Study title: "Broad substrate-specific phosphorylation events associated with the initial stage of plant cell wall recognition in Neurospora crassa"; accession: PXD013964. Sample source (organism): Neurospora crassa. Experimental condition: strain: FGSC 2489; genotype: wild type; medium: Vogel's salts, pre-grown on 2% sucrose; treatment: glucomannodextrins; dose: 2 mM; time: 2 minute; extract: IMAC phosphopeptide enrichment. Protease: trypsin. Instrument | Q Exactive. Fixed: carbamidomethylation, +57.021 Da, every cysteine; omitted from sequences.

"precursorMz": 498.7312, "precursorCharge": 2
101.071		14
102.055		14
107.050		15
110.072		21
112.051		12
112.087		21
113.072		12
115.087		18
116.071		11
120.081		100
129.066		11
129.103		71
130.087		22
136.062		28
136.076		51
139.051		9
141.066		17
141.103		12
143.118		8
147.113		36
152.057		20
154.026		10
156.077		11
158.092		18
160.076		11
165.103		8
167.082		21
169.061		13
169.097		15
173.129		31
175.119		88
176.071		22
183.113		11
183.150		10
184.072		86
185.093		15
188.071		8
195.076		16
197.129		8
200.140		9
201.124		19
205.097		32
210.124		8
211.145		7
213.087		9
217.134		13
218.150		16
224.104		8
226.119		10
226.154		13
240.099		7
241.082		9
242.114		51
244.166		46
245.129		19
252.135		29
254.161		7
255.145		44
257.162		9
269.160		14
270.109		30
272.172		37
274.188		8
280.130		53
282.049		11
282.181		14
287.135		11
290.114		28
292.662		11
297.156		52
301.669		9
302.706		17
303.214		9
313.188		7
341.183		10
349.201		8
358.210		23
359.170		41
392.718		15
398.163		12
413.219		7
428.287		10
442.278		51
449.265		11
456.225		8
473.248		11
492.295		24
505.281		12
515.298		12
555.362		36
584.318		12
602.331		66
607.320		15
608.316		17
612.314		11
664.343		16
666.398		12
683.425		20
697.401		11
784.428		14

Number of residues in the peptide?
The peptide is 8 residues long.

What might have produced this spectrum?
S(ph)NLPFNPK, 99%

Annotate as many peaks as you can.
120.08: imm(F); 129.10: y1-H2O; 130.09: y1-NH3; 147.11: y1; 184.07: b2-H3PO4; 226.15: y2-H2O; 244.17: y2; 282.05: b2; 297.16: b3-H3PO4; 301.67: y5++; 341.18: y3-NH3; 358.21: y3; 359.17: PFN internal; 456.23: PFNP internal; 505.28: y4; 602.33: y5